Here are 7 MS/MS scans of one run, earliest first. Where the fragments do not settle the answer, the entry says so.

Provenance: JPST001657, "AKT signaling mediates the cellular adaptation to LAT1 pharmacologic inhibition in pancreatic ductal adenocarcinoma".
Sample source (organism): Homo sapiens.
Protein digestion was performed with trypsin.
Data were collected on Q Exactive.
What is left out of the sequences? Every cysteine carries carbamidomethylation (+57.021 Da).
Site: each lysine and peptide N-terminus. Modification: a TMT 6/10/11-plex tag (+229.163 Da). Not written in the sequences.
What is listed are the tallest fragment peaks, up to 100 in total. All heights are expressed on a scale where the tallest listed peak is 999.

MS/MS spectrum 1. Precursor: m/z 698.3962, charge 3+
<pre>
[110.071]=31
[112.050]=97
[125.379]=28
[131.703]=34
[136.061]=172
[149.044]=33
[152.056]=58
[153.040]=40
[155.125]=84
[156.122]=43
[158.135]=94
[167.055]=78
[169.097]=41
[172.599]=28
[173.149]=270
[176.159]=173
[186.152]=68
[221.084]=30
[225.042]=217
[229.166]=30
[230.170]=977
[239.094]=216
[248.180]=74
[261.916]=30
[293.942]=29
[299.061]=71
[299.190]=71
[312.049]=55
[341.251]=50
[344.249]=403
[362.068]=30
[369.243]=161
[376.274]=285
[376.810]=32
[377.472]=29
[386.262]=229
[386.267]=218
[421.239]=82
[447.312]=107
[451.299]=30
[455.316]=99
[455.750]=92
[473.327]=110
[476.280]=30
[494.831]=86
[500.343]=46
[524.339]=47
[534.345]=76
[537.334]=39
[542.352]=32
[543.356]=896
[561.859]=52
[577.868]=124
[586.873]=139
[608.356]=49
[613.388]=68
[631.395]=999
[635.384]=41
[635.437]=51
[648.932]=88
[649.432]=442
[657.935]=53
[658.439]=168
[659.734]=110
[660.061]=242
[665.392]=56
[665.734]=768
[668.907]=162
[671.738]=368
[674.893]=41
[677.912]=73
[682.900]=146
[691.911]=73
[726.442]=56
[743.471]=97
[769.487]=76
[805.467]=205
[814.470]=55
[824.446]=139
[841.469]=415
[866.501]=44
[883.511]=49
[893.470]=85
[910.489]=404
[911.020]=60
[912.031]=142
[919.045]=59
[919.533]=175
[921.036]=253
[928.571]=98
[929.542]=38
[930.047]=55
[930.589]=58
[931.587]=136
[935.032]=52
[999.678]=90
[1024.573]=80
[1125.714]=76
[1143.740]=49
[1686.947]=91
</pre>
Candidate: RPATADS(ph)PKPSAK
How sure: high
Precursor error: +0.8 ppm; Bond coverage: 9 of 12; Species: Homo sapiens
Interpreted peaks:
mz,ion
230.170,whole tag
376.274,y1
386.267,b1
421.239,b6^2
447.312,y2
455.750,b7-H3PO4^2
494.831,y5^2
524.339,int. KPS-H2O
534.345,y3
537.334,b3-NH3
542.352,int. KPS
543.356,y6^2
577.868,y7-H3PO4^2
613.388,y4-H2O
631.395,y4
635.384,y8-H3PO4^2
665.734,parent-H3PO4^3
682.900,b9-H3PO4^2
726.442,b5
805.467,y12-H3PO4^2
824.446,b6-NH3
841.469,b6
910.489,b7-H3PO4

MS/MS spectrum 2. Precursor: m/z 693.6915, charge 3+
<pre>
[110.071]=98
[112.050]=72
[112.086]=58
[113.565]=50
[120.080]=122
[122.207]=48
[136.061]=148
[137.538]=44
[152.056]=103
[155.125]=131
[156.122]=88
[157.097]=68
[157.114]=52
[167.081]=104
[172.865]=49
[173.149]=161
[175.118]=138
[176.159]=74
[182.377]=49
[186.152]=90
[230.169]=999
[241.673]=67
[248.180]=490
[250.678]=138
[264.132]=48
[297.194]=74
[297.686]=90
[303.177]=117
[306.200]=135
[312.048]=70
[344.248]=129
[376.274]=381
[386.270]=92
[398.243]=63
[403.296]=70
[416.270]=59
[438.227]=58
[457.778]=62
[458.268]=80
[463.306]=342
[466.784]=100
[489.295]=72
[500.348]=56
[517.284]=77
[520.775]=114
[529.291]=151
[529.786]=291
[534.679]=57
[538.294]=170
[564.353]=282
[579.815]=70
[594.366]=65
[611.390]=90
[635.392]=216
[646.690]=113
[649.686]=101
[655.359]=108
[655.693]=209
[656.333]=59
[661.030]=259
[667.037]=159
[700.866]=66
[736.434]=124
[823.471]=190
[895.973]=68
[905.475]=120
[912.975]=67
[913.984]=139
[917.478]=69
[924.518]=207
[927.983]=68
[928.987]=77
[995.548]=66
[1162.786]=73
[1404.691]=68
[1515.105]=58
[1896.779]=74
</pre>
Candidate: RRS(ph)PSFDTSTATSK
How sure: high
Precursor error: -1.8 ppm; Bond coverage: 8 of 13; Species: Homo sapiens
Interpreted peaks:
mz,ion
112.086,imm(R-NH3)
120.080,imm(F)
230.169,whole tag
306.200,b3-H3PO4^2
376.274,y1
386.270,b1
398.243,b5-H3PO4^2
438.227,b5-H2O^2
463.306,y2
529.291,b7-H3PO4^2
564.353,y3
579.815,b8-H3PO4^2
611.390,b3-H3PO4
635.392,y4
661.030,parent-H3PO4^3
736.434,y5
823.471,y6
924.518,y7

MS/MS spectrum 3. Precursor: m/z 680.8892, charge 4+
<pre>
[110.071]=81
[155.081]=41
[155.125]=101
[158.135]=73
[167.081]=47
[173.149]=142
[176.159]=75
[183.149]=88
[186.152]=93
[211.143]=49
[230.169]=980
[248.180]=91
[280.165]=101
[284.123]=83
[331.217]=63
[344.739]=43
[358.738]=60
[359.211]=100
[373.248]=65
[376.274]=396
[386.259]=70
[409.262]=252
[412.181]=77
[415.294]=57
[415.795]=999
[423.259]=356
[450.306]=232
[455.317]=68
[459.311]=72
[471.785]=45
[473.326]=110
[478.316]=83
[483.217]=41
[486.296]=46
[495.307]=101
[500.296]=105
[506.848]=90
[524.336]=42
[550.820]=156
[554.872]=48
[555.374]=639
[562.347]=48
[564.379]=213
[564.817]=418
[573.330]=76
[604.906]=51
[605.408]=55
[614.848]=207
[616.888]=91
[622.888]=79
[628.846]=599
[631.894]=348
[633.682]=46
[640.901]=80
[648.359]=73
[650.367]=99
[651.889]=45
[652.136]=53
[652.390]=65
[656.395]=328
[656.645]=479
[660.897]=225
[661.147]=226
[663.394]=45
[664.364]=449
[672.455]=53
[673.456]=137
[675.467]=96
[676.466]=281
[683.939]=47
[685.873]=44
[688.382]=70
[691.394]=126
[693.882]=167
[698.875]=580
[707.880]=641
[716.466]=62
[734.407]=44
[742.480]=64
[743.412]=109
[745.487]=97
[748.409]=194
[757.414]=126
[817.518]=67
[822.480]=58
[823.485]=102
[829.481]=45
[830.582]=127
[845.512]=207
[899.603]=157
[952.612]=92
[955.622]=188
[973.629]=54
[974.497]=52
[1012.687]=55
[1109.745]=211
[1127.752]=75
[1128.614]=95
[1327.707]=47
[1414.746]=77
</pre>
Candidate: EKEPGEQASVPLS(ph)PKK
How sure: high
Precursor error: -2.0 ppm; Bond coverage: 12 of 15; Species: Homo sapiens
Interpreted peaks:
mz,ion
155.081,int. PG
183.149,int. PL-CO
211.143,int. PL
230.169,whole tag
284.123,int. EPG
331.217,a1
358.738,b2^2
359.211,b1
376.274,y1
412.181,int. PGEQ
415.795,y3^2
423.259,b3^2
450.306,y4-H3PO4^2
455.317,int. PK
471.785,b4^2
483.217,int. PGEQA
500.296,b5^2
506.848,y5-H3PO4^2
555.374,y6-H3PO4^2
564.817,b6^2
604.906,y7-H3PO4^2
605.408,y7-H3PO4^2+i
628.846,b7^2
656.395,parent-H3PO4^4
656.645,parent-H3PO4^4+i
664.364,b8^2
683.939,y9-H3PO4^2
698.875,b9-H2O^2
707.880,b9^2
716.466,b2
748.409,b10-H2O^2
757.414,b10^2
817.518,a3
830.582,y3
845.512,b3
899.603,y4-H3PO4
1012.687,y5-H3PO4
1109.745,y6-H3PO4
1414.746,b9

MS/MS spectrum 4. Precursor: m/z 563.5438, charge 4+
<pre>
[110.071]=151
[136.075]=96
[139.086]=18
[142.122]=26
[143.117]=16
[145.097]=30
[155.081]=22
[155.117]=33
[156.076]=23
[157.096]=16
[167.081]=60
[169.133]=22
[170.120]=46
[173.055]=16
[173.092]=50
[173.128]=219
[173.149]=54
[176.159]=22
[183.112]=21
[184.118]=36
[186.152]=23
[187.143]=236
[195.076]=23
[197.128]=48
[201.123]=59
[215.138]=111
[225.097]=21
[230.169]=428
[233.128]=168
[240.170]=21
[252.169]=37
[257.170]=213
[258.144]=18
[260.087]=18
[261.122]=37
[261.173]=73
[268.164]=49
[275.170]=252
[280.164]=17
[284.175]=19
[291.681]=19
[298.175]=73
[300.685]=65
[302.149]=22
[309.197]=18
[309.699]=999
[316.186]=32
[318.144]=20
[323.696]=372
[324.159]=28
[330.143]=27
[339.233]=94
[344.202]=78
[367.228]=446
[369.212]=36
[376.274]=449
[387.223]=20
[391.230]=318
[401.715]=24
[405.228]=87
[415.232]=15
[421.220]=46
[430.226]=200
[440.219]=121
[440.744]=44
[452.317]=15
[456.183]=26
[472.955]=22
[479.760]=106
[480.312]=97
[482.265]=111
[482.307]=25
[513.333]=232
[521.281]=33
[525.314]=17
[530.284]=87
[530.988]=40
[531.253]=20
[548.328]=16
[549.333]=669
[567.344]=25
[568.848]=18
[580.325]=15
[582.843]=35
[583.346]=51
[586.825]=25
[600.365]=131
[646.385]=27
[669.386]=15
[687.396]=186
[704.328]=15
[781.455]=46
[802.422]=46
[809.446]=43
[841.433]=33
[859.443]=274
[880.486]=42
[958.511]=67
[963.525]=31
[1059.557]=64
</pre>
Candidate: HLS(ph)PYATLTVGDSSHK
How sure: high
Precursor error: +0.4 ppm; Bond coverage: 12 of 15; Species: Homo sapiens
Interpreted peaks:
mz,ion
110.071,imm(H)
136.075,imm(Y)
145.097,int. AT-CO
155.081,int. AT-H2O
157.096,int. VG
173.055,int. GD
173.092,int. AT
173.128,int. TV-CO
183.112,int. TV-H2O
184.118,b1^2
187.143,int. TL-CO
197.128,int. TL-H2O
201.123,int. TV
215.138,int. TL
225.097,int. SH
230.169,whole tag
233.128,int. PY-CO
257.170,y2^2
258.144,int. TVG
260.087,int. GDS
261.122,int. PY
275.170,b3-H3PO4^2
291.681,y3-H2O^2
298.175,int. TLT-H2O
300.685,y3^2
316.186,int. TLT
323.696,b4-H3PO4^2
324.159,b3^2
339.233,a1
344.202,y4^2
367.228,b1
376.274,y1
387.223,int. ATLT
401.715,y5^2
405.228,b5-H3PO4^2
421.220,y6-H2O^2
430.226,y6^2
440.744,b6-H3PO4^2
452.317,a2
479.760,y7^2
480.312,b2
513.333,y2
521.281,y8-H2O^2
530.284,y8^2
531.253,b7-H2O^2
549.333,b3-H3PO4
586.825,y9^2
600.365,y3
646.385,b4-H3PO4
669.386,y4-H2O
687.396,y4
802.422,y5
809.446,b5-H3PO4
841.433,y6-H2O
859.443,y6
880.486,b6-H3PO4
958.511,y7
1059.557,y8

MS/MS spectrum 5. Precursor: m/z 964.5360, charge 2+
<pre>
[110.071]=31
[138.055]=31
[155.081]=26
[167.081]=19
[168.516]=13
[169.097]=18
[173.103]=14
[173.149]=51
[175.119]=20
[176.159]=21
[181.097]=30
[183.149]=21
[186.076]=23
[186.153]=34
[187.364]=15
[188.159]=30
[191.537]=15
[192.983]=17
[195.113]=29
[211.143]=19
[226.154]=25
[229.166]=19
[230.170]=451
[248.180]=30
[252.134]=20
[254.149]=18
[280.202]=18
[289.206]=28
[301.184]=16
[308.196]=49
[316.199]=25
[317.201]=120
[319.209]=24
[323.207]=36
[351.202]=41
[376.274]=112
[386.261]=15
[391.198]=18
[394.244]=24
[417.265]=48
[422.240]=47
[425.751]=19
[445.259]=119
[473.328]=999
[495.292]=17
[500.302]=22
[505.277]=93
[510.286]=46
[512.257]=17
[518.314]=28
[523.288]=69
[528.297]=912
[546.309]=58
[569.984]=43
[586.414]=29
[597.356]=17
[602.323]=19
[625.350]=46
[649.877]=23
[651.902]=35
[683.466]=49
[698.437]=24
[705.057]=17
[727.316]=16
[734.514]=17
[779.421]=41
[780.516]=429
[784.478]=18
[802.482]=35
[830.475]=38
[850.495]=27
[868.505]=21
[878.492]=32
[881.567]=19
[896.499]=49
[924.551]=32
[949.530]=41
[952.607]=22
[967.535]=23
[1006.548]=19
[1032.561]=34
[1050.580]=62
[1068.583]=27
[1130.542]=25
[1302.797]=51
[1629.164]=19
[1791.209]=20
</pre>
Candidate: SQT(ph)PPGVATPPIPK
How sure: high
Precursor error: -0.6 ppm; Bond coverage: 10 of 13; Species: Homo sapiens
Interpreted peaks:
mz,ion
155.081,int. PG
183.149,int. PI-CO
195.113,int. PP
211.143,int. PI
230.170,whole tag
252.134,int. PPG
254.149,int. PGV
289.206,a1
308.196,int. PPI
317.201,b1
351.202,int. PPGV
376.274,y1
417.265,a2
422.240,int. PPGVA
445.259,b2
473.328,y2
523.288,int. PPGVAT
528.297,b3-H3PO4
586.414,y3
625.350,b4-H3PO4
651.902,y11^2
683.466,y4
779.421,b6-H3PO4
780.516,y5
878.492,b7-H3PO4
881.567,y6
949.530,b8-H3PO4
952.607,y7
1050.580,b9-H3PO4
1130.542,b9-H2O
1302.797,y11

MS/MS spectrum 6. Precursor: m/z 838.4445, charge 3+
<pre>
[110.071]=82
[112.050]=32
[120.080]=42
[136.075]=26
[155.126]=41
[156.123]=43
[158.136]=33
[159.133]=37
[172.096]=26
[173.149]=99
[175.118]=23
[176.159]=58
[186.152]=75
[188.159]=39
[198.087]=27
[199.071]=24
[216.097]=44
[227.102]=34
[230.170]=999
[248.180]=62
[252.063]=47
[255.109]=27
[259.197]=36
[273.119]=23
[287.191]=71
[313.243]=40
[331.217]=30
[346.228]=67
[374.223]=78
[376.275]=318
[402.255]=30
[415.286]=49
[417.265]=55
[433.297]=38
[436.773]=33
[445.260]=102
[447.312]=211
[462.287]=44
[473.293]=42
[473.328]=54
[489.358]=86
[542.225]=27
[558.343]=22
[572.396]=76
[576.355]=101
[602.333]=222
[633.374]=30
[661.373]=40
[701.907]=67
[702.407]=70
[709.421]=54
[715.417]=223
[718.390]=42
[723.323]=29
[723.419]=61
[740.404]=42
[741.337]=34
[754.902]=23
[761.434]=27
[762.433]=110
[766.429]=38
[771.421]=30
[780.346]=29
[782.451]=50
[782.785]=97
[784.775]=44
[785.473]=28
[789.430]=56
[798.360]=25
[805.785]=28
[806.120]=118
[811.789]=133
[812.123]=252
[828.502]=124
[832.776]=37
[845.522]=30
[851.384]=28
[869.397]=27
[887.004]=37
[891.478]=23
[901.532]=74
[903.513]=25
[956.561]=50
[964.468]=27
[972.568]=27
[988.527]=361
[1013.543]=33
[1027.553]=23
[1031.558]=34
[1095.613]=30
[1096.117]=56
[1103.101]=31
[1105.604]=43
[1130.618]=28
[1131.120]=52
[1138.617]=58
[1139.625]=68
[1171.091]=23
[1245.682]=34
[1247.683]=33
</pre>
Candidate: TAAELLQSQGSQAGGSQT(ph)LK
How sure: medium
Alternatives: TAAELLQSQGSQAGGS(ph)QTLK [very low]
Too few site-determining ions to place the modification firmly.
Species: Homo sapiens
Interpreted peaks, taking the likeliest candidate:
mz,ion
230.170,whole tag
331.217,b1
376.275,y1
402.255,b2
473.293,b3
489.358,y2
572.396,y3-H3PO4
602.333,b4
715.417,b5
805.785,parent-H3PO4^3
828.502,b6
901.532,y7-H3PO4
956.561,b7
972.568,y8-H3PO4

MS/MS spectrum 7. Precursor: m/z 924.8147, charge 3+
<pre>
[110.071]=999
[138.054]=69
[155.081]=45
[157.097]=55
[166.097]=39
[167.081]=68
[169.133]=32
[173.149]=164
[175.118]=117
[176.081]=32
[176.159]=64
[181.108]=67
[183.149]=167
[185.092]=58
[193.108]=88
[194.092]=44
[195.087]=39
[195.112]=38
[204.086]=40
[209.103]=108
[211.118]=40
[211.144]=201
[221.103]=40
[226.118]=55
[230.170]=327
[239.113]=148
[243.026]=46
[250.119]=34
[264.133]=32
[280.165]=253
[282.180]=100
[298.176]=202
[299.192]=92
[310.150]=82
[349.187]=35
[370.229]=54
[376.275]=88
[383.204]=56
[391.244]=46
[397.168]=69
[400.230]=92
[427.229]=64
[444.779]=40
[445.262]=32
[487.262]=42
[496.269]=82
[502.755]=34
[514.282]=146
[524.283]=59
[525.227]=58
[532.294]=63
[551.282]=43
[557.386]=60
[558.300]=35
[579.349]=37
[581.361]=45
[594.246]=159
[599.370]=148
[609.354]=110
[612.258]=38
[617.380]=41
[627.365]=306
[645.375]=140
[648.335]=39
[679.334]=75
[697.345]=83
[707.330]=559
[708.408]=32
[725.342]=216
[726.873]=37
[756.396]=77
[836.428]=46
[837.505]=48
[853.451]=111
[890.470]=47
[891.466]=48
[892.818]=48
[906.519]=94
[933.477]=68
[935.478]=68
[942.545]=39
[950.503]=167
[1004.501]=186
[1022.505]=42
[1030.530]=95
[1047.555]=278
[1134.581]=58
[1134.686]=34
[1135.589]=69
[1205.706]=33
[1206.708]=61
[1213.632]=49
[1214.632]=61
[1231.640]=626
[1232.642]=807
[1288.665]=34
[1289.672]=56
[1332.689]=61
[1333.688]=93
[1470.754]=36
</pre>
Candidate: S(ph)AGSIPLSPLAHTPSPPPPTASPQR
How sure: high
Precursor error: +0.4 ppm; Bond coverage: 18 of 24; Species: Homo sapiens
Interpreted peaks:
mz,ion
110.071,imm(H)
157.097,int. SP-CO
167.081,int. SP-H2O
175.118,y1
181.108,int. AH-CO
183.149,int. IP-CO
185.092,int. SP
195.112,int. PP
209.103,int. AH
211.118,int. HT-CO
211.144,int. IP
221.103,int. HT-H2O
226.118,int. PQ
230.170,whole tag
239.113,int. HT
280.165,int. SIP-H2O
282.180,int. PLA
298.176,int. SIP
310.150,int. AHT
370.229,b2-H3PO4
383.204,y3-NH3
397.168,b1
400.230,y3
427.229,y8^2
487.262,y4
514.282,b4-H3PO4
524.283,y10^2
525.227,b3
551.282,int. PPPTAS
558.300,y5
579.349,int. PLSPLA
594.246,b4-H2O
612.258,b4
627.365,b5-H3PO4
697.345,a5
707.330,b5-H2O
725.342,b5
756.396,y7
836.428,y8-NH3
837.505,b7-H3PO4
853.451,y8
933.477,y9-NH3
935.478,b7
950.503,y9
1004.501,b8-H2O
1022.505,b8
1030.530,y10-NH3
1047.555,y10
1134.581,y11
1135.589,y11+i
1205.706,b11-H3PO4
1213.632,y12-H2O
1214.632,b10-H2O
1231.640,y12
1232.642,b10
1332.689,y13
1333.688,y13+i